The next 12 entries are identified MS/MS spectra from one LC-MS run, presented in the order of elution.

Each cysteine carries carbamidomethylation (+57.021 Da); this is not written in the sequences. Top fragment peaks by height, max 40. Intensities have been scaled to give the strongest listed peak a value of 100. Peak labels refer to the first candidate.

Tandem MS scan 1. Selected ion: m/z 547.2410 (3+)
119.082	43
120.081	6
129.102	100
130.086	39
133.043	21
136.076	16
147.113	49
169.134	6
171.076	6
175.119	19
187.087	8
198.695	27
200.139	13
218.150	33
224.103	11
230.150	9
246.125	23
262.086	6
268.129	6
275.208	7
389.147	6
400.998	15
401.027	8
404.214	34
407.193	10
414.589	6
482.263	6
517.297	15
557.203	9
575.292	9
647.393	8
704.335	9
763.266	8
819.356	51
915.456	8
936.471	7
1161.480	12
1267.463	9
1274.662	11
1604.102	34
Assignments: y1 147.113 | y2 218.150 | y4 404.214 | y5 517.297 | b2 262.086 | y1-H2O 129.102 | y1-NH3 130.086 | y2-H2O 200.139 | int. ECV 389.147 | Imm-C(cam) 133.043
Likeliest peptide: TCSDRDECVIGEAK
Probability: 90%
Also possible: none

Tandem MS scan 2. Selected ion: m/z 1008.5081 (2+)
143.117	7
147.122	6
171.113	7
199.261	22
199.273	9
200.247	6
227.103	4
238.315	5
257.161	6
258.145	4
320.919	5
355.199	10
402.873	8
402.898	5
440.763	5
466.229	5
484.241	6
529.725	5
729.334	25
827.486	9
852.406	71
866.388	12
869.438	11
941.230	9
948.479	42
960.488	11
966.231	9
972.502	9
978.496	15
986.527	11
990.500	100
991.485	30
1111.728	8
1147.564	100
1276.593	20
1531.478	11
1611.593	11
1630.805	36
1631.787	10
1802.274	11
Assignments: y6 729.334 | y7 866.388 | y10 1147.564 | y11 1276.593 | y14 1630.805 | b2 171.113 | b3 258.145 | b8 869.438 | b5-NH3 466.229 | b8-NH3 852.406 | b9-H2O 948.479 | a2 143.117 | int. PE 227.103 | int. PEK 355.199 | int. PEKE 484.241
Likeliest peptide: GISQPEKEPLAHGYGNYR
Probability: 90%
Also possible: none

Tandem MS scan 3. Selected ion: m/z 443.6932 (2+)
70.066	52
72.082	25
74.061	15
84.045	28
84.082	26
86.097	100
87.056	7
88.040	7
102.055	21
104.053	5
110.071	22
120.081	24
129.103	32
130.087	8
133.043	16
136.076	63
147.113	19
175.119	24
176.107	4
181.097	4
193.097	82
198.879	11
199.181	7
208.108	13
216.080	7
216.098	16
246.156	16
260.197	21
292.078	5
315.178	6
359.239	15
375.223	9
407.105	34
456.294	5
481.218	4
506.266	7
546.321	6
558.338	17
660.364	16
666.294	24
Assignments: y1 147.113 | y2 260.197 | y3 375.223 | y4 506.266 | y5 666.294 | y1-H2O 129.103 | y1-NH3 130.087 | a2 193.097 | int. CM 292.078 | int. CMD 407.105 | Imm-K-NH3 84.082 | Imm-L/I 86.097 | Imm-D 88.040 | Imm-M 104.053 | Imm-C(cam) 133.043 | Imm-Y 136.076
Likeliest peptide: GYCMDLK
Probability: 99%
Also possible: none

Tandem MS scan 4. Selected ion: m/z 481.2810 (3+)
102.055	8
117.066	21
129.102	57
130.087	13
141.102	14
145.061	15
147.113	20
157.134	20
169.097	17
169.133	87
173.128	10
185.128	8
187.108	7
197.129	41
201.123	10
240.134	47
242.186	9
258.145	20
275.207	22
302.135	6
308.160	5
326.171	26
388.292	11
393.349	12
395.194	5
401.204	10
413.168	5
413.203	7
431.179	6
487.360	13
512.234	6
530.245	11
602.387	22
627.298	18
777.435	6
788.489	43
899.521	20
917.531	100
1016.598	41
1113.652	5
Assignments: y1 147.113 | y2 275.207 | y3 388.292 | y4 487.360 | y5 602.387 | y7 788.489 | y8 917.531 | y9 1016.598 | y10 1113.652 | b2 145.061 | b3 258.145 | y1-H2O 129.102 | y1-NH3 130.087 | y8-H2O 899.521 | b3-H2O 240.134 | a2 117.066 | int. AP-CO 141.102 | int. LA-CO 157.134 | int. AP 169.097 | int. PV-CO 169.133 | int. SL-CO 173.128 | int. LA 185.128 | int. SV 187.108 | int. PV 197.129 | int. SL 201.123 | int. IK 242.186 | int. SVD 302.135 | int. PVE-H2O 308.160 | int. PVE 326.171 | int. SVDV 401.204 | int. PVES 413.203 | int. ESVD 431.179 | int. PVESVD 627.298 | Imm-E 102.055
Likeliest peptide: GSLAPVESVDVIKK
Probability: 99%
Also possible: none

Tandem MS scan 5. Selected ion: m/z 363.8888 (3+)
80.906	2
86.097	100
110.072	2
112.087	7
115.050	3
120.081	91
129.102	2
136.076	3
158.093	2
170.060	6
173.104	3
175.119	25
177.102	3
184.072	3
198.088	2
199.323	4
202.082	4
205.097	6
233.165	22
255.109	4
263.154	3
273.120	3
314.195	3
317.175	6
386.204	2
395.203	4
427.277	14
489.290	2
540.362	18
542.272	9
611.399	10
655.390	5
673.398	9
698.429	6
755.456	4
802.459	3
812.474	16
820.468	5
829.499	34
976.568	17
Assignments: y1 175.119 | y8 829.499 | y9 976.568 | y1-NH3 158.093 | y2-NH3 314.195 | y3-NH3 427.277 | y4-NH3 540.362 | y5-NH3 611.399 | y6-NH3 698.429 | y7-NH3 755.456 | y8-NH3 812.474 | a2 233.165 | int. GG 115.050 | int. FG-CO 177.102 | int. GGS-H2O 184.072 | int. GGS 202.082 | int. FG 205.097 | int. GGSA 273.120 | Imm-L/I 86.097 | Imm-R-NH3 112.087 | Imm-F 120.081
Likeliest peptide: LFGGSALLRR
Probability: 90%
Also possible: none

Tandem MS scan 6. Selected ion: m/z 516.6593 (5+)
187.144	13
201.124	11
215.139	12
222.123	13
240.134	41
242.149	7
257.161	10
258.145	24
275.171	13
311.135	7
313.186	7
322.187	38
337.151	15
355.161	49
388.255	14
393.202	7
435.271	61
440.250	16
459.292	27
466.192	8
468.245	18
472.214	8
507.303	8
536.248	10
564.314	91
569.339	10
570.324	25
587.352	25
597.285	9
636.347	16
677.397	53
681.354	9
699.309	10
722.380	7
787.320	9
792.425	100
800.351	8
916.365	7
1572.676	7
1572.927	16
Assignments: y2 275.171 | y3 388.255 | y4 459.292 | y5 587.352 | b4 507.303 | b5 636.347 | y2-H2O 257.161 | y2-NH3 258.145 | y5-NH3 570.324
Likeliest peptide: KIQHEIEDAEERADQAEQALQK
Probability: 90%
Also possible: none

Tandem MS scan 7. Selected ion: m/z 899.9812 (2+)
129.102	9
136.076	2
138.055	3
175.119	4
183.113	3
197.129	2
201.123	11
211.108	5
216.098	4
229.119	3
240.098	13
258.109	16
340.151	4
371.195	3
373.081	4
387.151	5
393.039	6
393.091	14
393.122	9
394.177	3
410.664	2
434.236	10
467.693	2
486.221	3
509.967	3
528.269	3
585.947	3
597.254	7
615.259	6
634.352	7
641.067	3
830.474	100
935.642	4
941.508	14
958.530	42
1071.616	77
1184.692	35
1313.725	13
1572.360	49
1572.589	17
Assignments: y1 175.119 | y4 434.236 | y6 634.352 | y8 830.474 | y9 958.530 | y10 1071.616 | y11 1184.692 | y12 1313.725 | b2 229.119 | b4 486.221 | b5 615.259 | y9-NH3 941.508 | b2-H2O 211.108 | b3-H2O 340.151 | b5-H2O 597.254 | a2 201.123 | int. PV 197.129 | int. EQ-H2O 240.098 | int. EQ 258.109 | int. QEI 371.195 | int. EQE 387.151
Likeliest peptide: EVEQEIIQPVTVTTGR
Probability: 99%
Also possible: none

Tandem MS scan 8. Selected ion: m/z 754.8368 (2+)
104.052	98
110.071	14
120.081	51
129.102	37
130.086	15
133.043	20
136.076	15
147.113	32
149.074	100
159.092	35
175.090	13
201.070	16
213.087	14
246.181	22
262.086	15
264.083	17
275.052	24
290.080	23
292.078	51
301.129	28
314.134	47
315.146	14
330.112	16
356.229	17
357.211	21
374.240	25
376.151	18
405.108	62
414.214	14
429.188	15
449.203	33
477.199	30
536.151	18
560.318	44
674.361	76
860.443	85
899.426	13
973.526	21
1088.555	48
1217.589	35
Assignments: y1 147.113 | y2 246.181 | y3 374.240 | y4 560.318 | y5 674.361 | y6 860.443 | y7 973.526 | y8 1088.555 | y9 1217.589 | b2 292.078 | b4 536.151 | y1-H2O 129.102 | y1-NH3 130.086 | y3-H2O 356.229 | y3-NH3 357.211 | a2 264.083 | int. CE-CO 262.086 | int. CE 290.080 | int. WN 301.129 | int. WQ 315.146 | int. CED 405.108 | int. LWN 414.214 | int. NWQ 429.188 | Imm-M 104.052 | Imm-C(cam) 133.043 | Imm-W 159.092
Likeliest peptide: MCEDLWNWQVK
Probability: 99%
Also possible: none

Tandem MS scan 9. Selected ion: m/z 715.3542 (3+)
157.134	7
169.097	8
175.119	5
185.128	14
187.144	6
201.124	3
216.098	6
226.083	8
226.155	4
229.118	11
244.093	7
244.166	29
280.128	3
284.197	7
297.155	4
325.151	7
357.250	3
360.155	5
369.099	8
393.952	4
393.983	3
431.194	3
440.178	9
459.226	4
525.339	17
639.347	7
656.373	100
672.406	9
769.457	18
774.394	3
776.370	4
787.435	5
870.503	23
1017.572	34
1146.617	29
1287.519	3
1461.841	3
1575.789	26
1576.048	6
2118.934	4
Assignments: y2 244.166 | y3 357.250 | y5 525.339 | y6 672.406 | y7 787.435 | b2 244.093 | y2-H2O 226.155 | b2-H2O 226.083 | b3-H2O 325.151 | b4-H2O 440.178 | a2 216.098 | int. DFP 360.155 | int. DFPA 431.194
Likeliest peptide: ENVDLSSQLNEQDFPALPK
Probability: 90%
Also possible: none
Looks chimeric with: ALVEFTLPPSSLR/2 at m/z 715.41, with y1 175.119 | b2 185.128 | b3 284.197 | y6 656.373 | y7 769.457 | y8 870.503 | y9 1017.572 | y10 1146.617

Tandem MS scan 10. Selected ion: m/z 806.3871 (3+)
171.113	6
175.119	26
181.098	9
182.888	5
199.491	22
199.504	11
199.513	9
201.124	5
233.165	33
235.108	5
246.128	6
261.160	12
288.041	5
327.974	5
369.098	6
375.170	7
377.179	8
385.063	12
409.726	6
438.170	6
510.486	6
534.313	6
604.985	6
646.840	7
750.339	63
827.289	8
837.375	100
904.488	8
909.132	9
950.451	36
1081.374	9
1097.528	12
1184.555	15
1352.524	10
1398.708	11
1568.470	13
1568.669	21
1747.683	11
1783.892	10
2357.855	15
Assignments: y1 175.119 | y3 377.179 | y6 750.339 | y7 837.375 | y8 950.451 | y9 1097.528 | y10 1184.555 | b2 261.160 | a2 233.165 | int. IS 201.124 | int. SF 235.108 | int. CLT 375.170
Likeliest peptide: LFADANNICLTSFISPFESDR
Probability: 90%
Also possible: none

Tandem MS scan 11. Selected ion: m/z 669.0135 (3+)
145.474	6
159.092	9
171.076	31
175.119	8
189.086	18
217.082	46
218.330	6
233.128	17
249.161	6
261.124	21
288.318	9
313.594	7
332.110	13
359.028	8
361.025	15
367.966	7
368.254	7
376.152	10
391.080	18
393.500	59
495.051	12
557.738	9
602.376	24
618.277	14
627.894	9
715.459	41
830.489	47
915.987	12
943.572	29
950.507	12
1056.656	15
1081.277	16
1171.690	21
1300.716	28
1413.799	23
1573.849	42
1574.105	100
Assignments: y4 602.376 | y5 715.459 | y6 830.489 | y7 943.572 | y8 1056.656 | y9 1171.690 | y10 1300.716 | y11 1413.799 | b2 217.082 | b3 332.110 | a2 189.086 | int. PY-CO 233.128 | int. PY 261.124 | int. DPY 376.152 | int. PYIED 618.277 | Imm-W 159.092
Likeliest peptide: TDDPYIEDLIDIWLRK
Probability: 99%
Also possible: none

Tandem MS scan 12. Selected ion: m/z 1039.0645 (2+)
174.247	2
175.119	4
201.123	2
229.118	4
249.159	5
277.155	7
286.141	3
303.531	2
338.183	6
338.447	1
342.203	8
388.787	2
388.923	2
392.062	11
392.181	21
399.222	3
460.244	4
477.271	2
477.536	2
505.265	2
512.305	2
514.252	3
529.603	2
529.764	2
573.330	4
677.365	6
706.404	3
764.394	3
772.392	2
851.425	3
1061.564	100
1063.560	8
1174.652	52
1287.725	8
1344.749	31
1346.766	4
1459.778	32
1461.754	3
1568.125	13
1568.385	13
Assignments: y1 175.119 | y2 338.183 | y5 677.365 | y6 764.394 | y7 851.425 | y9 1061.564 | y10 1174.652 | y11 1287.725 | y12 1344.749 | y13 1459.778 | b2 277.155 | b3 392.181 | b4 505.265 | b7-H2O 772.392 | a2 249.159 | a4 477.271 | int. IS 201.123 | int. LD 229.118 | int. LDG 286.141 | int. LDL 342.203 | int. LLDG 399.222
Likeliest peptide: YLDLLDGILPISSPIEYR
Probability: 99%
Also possible: none

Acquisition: The specimen is from Schistosoma mansoni. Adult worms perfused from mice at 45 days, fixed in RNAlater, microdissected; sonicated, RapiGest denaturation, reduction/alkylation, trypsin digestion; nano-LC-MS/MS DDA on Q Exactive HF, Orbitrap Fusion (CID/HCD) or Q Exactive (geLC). Recorded for this sample: material: esophageal fragment; time: adult, 45 days after mouse infection. Digested with trypsin.